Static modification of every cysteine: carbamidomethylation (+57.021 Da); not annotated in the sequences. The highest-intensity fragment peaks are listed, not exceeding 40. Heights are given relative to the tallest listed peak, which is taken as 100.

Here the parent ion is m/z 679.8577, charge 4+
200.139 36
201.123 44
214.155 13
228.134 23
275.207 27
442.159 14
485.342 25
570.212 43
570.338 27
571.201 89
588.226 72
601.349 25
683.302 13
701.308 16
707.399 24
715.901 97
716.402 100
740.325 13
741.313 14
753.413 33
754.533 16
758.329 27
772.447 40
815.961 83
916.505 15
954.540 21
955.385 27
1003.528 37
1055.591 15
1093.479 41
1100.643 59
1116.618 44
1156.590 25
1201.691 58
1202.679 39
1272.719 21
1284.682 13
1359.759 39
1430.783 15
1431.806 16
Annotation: 275.207 y2 +KK; 485.342 y4 +PL; 754.533 y6 +RL; 1100.643 y10; 1201.691 y11 +T; 601.349 y11++; 1272.719 y12 +A; 1359.759 y13 +S; 1430.783 y14 +A; 715.901 y14++; 772.447 y15++ +L; 815.961 y16++ +S; 753.413 y23+++; 588.226 b5; 701.308 b6 +I; 758.329 b7 +G; 707.399 y14-NH3++; 442.159 b4-NH3; 570.212 b5-H2O; 571.201 b5-NH3; 683.302 b6-H2O; 740.325 b7-H2O; 741.313 b7-NH3; 201.123 SL internal; 716.402 y14++ isotope
Top hit: QESNEIGAGSLSLASATGSSDRLPLKK [confident]
Modifications: none
Formula: C113H194N34O43
Theoretical neutral mass: 2715.4039 Da
Matched intensity: 72%
Residues the ladder does not order: Q1-N4, A8-L11, G18-D21, R22-L23, P24-L25

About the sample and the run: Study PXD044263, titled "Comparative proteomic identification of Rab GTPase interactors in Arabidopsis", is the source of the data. The sample under study is from Arabidopsis thaliana. Sample conditions: strain: Col-0; material: roots; treatment: naphthyl acetic acid; dose: 5 µM; time: 3 days after treatment (17 days growth); medium: 0.3x Murashige and Skoog, 1% sucrose, liquid; extract: anti-GFP co-immunoprecipitation of crosslinked microsomes. Enzymatic digestion was performed using trypsin. The experiment used Q Exactive as its mass spectrometer.